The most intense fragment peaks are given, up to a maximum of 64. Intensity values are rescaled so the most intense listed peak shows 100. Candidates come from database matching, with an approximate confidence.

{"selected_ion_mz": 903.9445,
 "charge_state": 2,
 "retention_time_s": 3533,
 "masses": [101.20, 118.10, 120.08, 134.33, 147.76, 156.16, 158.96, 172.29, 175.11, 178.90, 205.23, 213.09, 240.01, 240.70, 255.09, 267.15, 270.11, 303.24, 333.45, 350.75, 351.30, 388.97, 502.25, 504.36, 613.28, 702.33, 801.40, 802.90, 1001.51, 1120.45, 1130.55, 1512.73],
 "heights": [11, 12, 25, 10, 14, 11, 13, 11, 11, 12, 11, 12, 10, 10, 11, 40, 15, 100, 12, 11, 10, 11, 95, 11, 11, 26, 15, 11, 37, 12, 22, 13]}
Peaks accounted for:
* 502.25 = y_4
* 702.33 = y_6
* 801.40 = y_7
* 1001.51 = y_9
* 1130.55 = y_10
* 1512.73 = y_14
* 613.28 = y_5-H2O
* 267.15 = a_2
* 213.09 = internal PD
* 270.11 = internal GPD
* 120.08 = Imm-F
Peptide: FFGPDLEVTVAEPEEK - highly likely, 90%
Mods: none
Molecular formula: C83H123N17O28
Monoisotopic mass: 1805.8723 Da
Precursor error: +1.2 ppm
Bonds covered: 6 of 15
From protein: Thylakoid membrane protein slr0575 (slr0575, Q55403)
Precursor neutral mass: 1805.874 Da
Stretches of unproven order: G3-L6, V8-T9, A11-E12, P13-K16

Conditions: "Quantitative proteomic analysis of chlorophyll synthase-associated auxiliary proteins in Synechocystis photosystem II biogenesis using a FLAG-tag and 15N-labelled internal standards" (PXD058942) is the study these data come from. Source organism: Synechocystis sp. PCC 6803. Recorded for this sample: strain: FLAG-ChlG/ΔchlG/ΔhliC; genotype: FLAG-tagged ChlG, chlG deletion, hliC knockout; material: thylakoid membranes; treatment: high light (300 µmol photons m-2 s-1); time: 2 h high light; medium: BG11; extract: anti-FLAG pulldown of FLAG-ChlG complexes. Enzymatic digestion was performed using trypsin. What were the spectra measured on? Q Exactive HF.